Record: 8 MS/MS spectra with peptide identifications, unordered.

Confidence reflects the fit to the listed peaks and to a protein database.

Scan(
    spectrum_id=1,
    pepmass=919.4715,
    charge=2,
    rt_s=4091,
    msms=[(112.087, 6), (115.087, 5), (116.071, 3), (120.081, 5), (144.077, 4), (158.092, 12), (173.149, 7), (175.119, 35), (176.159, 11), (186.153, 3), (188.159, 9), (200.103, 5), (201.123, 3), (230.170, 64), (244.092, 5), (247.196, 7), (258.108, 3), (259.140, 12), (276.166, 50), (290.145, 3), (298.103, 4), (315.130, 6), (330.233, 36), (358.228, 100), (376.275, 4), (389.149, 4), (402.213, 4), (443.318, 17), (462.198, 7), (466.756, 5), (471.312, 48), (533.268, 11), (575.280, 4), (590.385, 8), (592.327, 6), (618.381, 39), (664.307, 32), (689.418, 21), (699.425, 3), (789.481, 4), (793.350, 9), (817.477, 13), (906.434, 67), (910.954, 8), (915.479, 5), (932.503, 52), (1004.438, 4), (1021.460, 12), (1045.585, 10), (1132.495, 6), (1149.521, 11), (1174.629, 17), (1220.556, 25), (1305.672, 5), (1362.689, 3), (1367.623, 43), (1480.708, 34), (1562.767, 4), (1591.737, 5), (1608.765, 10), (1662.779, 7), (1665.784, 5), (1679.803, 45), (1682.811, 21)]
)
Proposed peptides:
- (+229.16)-QIFAQDIEMGAETR (near certain, 99%)
Modifications: a TMT 6/10/11-plex tag on the N-terminus
Order taken from the database: A11-E12
Annotated peaks:
- imm R-NH3, 112.087
- imm F, 120.081
- y1-NH3, 158.092
- y1, 175.119
- int. AQ, 200.103
- tag ion, 230.170
- int. QD, 244.092
- int. GAE, 258.108
- y2-NH3, 259.140
- y2, 276.166
- int. AQD, 315.130
- a1, 330.233
- b1, 358.228
- int. EMGA, 389.149
- a2, 443.318
- int. FAQD, 462.198
- b2, 471.312
- y5, 533.268
- a3, 590.385
- b3, 618.381
- y6, 664.307
- b4, 689.418
- a5, 789.481
- y7, 793.350
- b5, 817.477
- y8, 906.434
- p-NH3^2, 910.954
- b6-NH3, 915.479
- b6, 932.503
- y9-NH3, 1004.438
- y9, 1021.460
- b7, 1045.585
- y10-NH3, 1132.495
- y10, 1149.521
- b8, 1174.629
- y11, 1220.556
- b9, 1305.672
- b10, 1362.689
- y12, 1367.623
- y13, 1480.708
- b12, 1562.767

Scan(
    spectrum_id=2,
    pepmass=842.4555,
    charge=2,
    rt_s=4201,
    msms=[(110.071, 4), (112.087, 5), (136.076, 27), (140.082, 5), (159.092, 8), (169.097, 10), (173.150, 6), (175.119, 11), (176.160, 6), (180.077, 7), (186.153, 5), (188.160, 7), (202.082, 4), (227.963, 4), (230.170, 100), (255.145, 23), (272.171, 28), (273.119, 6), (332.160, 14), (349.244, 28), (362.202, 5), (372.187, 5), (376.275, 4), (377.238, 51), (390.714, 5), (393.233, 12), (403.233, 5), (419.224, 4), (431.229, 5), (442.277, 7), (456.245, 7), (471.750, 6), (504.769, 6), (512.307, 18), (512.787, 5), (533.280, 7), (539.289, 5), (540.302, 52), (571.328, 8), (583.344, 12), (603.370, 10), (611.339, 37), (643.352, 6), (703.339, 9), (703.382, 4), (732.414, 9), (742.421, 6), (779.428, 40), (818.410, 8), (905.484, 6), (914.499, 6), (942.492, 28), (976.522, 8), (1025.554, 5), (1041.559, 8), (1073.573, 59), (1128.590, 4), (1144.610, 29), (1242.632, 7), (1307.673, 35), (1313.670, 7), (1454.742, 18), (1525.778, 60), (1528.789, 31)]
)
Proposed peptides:
- (+229.16)-FYAPAYVSNAVPR (near certain, 99%)
Modifications: a TMT 6/10/11-plex tag on the N-terminus
Order taken from the database: none
Annotated peaks:
- imm R-NH3, 112.087
- imm Y, 136.076
- int. AP, 169.097
- y1, 175.119
- int. SN, 202.082
- tag ion, 230.170
- y2-NH3, 255.145
- y2, 272.171
- int. SNA, 273.119
- int. YAP, 332.160
- a1, 349.244
- int. VSNA, 372.187
- b1, 377.238
- int. PAYV, 431.229
- y4, 442.277
- a2, 512.307
- y5-NH3, 539.289
- b2, 540.302
- a3, 583.344
- b3, 611.339
- y6, 643.352
- y7, 742.421
- b5, 779.428
- y8, 905.484
- a6, 914.499
- b6, 942.492
- y9, 976.522
- b7, 1041.559
- y10, 1073.573
- b8, 1128.590
- y11, 1144.610
- b9, 1242.632
- y12, 1307.673
- b10, 1313.670

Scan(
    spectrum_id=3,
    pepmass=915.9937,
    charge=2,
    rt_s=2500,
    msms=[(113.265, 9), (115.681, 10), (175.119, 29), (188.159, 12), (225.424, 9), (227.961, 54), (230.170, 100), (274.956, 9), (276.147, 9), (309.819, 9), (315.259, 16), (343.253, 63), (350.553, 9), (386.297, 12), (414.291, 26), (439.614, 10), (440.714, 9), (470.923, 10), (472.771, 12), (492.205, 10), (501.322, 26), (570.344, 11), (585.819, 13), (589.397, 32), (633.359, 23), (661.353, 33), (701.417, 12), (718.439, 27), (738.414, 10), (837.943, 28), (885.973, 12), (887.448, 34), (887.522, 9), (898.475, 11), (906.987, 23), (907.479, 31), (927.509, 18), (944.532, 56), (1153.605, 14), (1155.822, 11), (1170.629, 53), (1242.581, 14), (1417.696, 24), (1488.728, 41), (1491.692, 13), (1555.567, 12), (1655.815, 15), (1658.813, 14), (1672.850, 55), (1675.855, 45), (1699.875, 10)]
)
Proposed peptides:
- (+229.16)-LASC(+57.02)PEPEEGK(+229.16)R (near certain, 99%)
Modifications: a TMT 6/10/11-plex tag on the N-terminus, carbamidomethylation on C4 and a TMT 6/10/11-plex tag on K11
Order taken from the database: P5-E6, P7-E8, G10-K11
Annotated peaks:
- y1, 175.119
- tag ion, 230.170
- a1, 315.259
- b1, 343.253
- a2, 386.297
- b2, 414.291
- y6^2, 472.771
- b3, 501.322
- y8^2, 585.819
- y3, 589.397
- a4, 633.359
- b4, 661.353
- y4-NH3, 701.417
- y4, 718.439
- b6, 887.448
- p-H2O^2, 906.987
- p-NH3^2, 907.479
- y6-NH3, 927.509
- y6, 944.532
- y8-NH3, 1153.605
- y8, 1170.629
- b9, 1242.581
- y10, 1417.696
- y11, 1488.728

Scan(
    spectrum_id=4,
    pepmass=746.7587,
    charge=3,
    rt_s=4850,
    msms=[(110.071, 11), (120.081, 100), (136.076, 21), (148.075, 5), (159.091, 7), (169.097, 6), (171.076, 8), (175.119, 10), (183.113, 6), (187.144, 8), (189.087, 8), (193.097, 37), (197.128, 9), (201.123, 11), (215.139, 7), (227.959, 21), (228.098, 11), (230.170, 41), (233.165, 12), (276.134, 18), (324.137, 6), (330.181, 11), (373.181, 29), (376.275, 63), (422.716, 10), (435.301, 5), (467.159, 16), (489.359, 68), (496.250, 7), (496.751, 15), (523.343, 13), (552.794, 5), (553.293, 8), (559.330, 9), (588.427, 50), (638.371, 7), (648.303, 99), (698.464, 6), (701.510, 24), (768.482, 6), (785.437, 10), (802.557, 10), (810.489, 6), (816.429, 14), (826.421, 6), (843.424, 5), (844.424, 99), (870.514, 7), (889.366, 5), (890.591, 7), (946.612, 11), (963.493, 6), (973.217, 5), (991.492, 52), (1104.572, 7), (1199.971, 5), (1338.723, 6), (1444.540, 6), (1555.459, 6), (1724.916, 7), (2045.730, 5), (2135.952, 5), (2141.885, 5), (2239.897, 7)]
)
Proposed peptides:
- (+229.16)-TDSDPVFLSTGSTLVIK(+229.16) (near certain, 99%)
Modifications: a TMT 6/10/11-plex tag on the N-terminus and a TMT 6/10/11-plex tag on K17
Order taken from the database: T1-D4, P5-V6, S9-T10, G11-S12
Annotated peaks:
- imm F, 120.081
- int. ST-H2O, 171.076
- int. LS-H2O, 183.113
- int. TL-CO, 187.144
- int. ST, 189.087
- int. PV, 197.128
- int. LS, 201.123
- int. TL, 215.139
- tag ion, 230.170
- y1, 376.275
- y2, 489.359
- y3, 588.427
- b4, 648.303
- y4, 701.510
- y5, 802.557
- a6, 816.429
- b6, 844.424
- y7, 946.612
- a7, 963.493
- b7, 991.492
- b8, 1104.572

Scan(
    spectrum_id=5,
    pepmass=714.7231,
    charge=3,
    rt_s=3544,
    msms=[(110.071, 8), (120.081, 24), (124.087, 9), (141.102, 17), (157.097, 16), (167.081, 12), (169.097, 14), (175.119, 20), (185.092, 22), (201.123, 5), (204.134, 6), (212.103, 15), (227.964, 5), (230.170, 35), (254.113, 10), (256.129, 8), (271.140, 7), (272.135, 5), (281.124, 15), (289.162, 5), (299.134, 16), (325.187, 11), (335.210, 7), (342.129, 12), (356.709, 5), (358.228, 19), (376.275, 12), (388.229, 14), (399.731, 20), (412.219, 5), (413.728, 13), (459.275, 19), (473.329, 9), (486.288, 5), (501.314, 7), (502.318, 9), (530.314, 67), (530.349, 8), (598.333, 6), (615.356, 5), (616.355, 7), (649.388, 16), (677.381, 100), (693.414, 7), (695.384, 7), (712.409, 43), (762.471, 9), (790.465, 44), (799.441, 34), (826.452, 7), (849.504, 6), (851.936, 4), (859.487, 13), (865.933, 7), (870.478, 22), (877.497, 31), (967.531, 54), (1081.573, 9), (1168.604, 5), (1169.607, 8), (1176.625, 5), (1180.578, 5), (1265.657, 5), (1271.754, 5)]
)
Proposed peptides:
- (+229.16)-QTAFISPSNPASPNIVNR (near certain, 99%)
Modifications: a TMT 6/10/11-plex tag on the N-terminus
Order taken from the database: none
Annotated peaks:
- imm F, 120.081
- int. PA-CO, 141.102
- int. SP-CO, 157.097
- int. SP-H2O, 167.081
- int. PA, 169.097
- y1, 175.119
- int. SP, 185.092
- int. IS, 201.123
- int. NP, 212.103
- tag ion, 230.170
- int. PAS, 256.129
- y2-NH3, 272.135
- int. PSN-H2O, 281.124
- y2, 289.162
- int. PSN, 299.134
- int. PNI, 325.187
- y6^2, 356.709
- b1, 358.228
- y3, 388.229
- int. SPNI, 412.219
- b2, 459.275
- y4, 501.314
- a3, 502.318
- b3, 530.314
- y5-NH3, 598.333
- y5, 615.356
- a4, 649.388
- b4, 677.381
- y6-NH3, 695.384
- y6, 712.409
- a5, 762.471
- b5, 790.465
- y7, 799.441
- a6, 849.504
- b6-H2O, 859.487
- y8, 870.478
- b6, 877.497
- y9, 967.531
- y10, 1081.573
- y11, 1168.604
- y12, 1265.657

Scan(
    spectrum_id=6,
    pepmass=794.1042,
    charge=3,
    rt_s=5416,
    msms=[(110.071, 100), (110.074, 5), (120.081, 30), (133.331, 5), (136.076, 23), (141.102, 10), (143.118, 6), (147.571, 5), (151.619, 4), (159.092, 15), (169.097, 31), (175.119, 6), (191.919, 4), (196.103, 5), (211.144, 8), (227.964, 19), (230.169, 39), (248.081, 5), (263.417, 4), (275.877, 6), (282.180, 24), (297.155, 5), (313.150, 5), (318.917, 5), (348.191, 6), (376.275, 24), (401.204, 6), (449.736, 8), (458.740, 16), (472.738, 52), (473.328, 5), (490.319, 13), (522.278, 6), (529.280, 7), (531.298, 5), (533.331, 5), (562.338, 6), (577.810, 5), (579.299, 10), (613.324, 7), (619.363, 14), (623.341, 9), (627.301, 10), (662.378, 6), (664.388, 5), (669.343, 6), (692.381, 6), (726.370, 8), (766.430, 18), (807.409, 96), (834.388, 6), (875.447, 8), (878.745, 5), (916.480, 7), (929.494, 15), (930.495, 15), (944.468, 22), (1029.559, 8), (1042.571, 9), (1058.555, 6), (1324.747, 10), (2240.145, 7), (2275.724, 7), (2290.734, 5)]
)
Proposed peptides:
- (+229.16)-EYGLDHLPALIYFENK(+229.16) (near certain, 99%)
Modifications: a TMT 6/10/11-plex tag on the N-terminus and a TMT 6/10/11-plex tag on K16
Order taken from the database: E1-Y2
Annotated peaks:
- imm H, 110.071
- imm F, 120.081
- imm Y, 136.076
- int. PA-CO, 141.102
- int. PA, 169.097
- int. LP, 211.144
- tag ion, 230.169
- int. LPA, 282.180
- y1, 376.275
- b6^2, 472.738
- y2, 490.319
- b2, 522.278
- b7^2, 529.280
- b8^2, 577.810
- b3, 579.299
- b9^2, 613.324
- y3, 619.363
- y9^2, 662.378
- a4, 664.388
- b4, 692.381
- y4, 766.430
- b5, 807.409
- y5, 929.494
- y5 isotope, 930.495
- b6, 944.468
- y6, 1042.571

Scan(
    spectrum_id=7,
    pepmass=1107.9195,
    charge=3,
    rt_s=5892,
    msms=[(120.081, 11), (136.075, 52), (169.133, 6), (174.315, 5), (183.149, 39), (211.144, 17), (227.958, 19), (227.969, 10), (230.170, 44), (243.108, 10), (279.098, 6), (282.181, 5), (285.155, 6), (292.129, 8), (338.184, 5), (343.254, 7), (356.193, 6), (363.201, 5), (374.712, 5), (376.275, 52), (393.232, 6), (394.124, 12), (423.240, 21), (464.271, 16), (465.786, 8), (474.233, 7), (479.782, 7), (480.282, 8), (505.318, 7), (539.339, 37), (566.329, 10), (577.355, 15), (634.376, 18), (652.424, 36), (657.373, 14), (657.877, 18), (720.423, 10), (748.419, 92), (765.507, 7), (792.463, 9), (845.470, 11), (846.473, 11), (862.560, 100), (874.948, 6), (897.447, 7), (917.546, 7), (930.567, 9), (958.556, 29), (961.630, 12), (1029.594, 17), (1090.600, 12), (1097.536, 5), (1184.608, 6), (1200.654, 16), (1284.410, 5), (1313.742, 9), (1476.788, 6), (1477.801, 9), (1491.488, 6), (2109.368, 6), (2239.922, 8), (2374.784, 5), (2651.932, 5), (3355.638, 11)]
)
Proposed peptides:
- (+229.16)-YALGNPIAGNLYQAEYDDYVPILYK(+229.16) (near certain, 99%)
Modifications: a TMT 6/10/11-plex tag on the N-terminus and a TMT 6/10/11-plex tag on K25
Order taken from the database: G9-N10, Y12-Y19
Annotated peaks:
- imm Y, 136.075
- int. PI-CO, 183.149
- int. PI, 211.144
- tag ion, 230.170
- int. AGN, 243.108
- int. YD, 279.098
- int. PIA, 282.181
- int. LGN, 285.155
- int. YQ, 292.129
- int. ALGN, 356.193
- y1, 376.275
- b1, 393.232
- int. YDD, 394.124
- b2, 464.271
- y2, 539.339
- int. PIAGNL, 566.329
- b3, 577.355
- b4, 634.376
- y3, 652.424
- a5, 720.423
- b5, 748.419
- y4, 765.507
- b6, 845.470
- b6 isotope, 846.473
- y5, 862.560
- a7, 930.567
- b7, 958.556
- y6, 961.630
- b8, 1029.594
- b10, 1200.654
- b11, 1313.742

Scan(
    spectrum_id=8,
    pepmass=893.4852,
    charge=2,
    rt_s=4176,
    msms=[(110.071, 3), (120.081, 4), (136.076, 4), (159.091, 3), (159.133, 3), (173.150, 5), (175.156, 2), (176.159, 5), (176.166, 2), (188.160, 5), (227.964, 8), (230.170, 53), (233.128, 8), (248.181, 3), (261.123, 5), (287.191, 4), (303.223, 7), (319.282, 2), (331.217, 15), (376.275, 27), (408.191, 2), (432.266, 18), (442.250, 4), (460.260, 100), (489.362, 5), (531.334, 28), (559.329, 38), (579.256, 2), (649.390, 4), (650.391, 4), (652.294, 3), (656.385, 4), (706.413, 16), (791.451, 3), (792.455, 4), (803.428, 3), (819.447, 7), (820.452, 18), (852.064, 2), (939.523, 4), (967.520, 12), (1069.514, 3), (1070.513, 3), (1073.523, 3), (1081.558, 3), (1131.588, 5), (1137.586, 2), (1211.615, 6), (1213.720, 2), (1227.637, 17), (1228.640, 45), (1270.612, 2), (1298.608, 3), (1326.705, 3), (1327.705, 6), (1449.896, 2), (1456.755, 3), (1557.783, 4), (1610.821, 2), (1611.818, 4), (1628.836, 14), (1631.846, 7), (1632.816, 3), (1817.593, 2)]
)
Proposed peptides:
- (+229.16)-TEVPYFNGC(+57.02)LK(+229.16) (near certain, 99%)
Modifications: a TMT 6/10/11-plex tag on the N-terminus, carbamidomethylation on C9 and a TMT 6/10/11-plex tag on K11
Order taken from the database: none
Annotated peaks:
- imm F, 120.081
- imm Y, 136.076
- tag ion, 230.170
- int. PY-CO, 233.128
- int. PY, 261.123
- a1, 303.223
- b1, 331.217
- y1, 376.275
- int. PYF, 408.191
- a2, 432.266
- b2-H2O, 442.250
- b2, 460.260
- y2, 489.362
- a3, 531.334
- b3, 559.329
- int. PYFNG, 579.256
- y3, 649.390
- b4, 656.385
- y4, 706.413
- a5, 791.451
- y5-NH3, 803.428
- b5, 819.447
- y5, 820.452
- y6, 967.520
- b8, 1137.586
- y8, 1227.637
- y9, 1326.705

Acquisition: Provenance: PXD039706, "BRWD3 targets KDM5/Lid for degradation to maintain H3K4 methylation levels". Sample organism: Drosophila melanogaster. The sample: material: embryos; time: 18-24 h after egg laying; extract: anti-HA immunoprecipitation; mixed conditions: BRWD3-HA IP and Oregon-R control IP, 3 replicates each. The proteins had been digested by trypsin. Fragment spectra were generated by HCD and measured on Orbitrap Fusion.